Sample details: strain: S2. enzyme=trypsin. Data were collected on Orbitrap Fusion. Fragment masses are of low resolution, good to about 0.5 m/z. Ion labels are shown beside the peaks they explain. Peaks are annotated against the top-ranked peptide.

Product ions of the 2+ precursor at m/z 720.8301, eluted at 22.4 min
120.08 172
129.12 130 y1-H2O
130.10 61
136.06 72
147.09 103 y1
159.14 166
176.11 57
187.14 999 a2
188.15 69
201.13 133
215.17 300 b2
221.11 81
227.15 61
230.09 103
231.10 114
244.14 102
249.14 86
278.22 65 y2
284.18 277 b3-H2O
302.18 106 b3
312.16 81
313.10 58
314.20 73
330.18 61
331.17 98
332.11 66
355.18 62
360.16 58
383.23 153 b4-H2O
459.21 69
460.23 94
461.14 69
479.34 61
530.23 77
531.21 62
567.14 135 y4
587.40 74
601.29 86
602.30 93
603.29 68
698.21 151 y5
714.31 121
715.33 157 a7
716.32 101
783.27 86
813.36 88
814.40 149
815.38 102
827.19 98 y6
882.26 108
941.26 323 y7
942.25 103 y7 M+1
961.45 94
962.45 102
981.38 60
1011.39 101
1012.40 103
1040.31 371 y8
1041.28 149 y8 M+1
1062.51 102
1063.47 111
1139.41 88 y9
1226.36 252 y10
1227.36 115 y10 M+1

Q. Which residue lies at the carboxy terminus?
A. K, that is, lysine.

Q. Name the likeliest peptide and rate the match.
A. TLSVVNEMC[+57.0215]EMK
Posterior probability: 0.99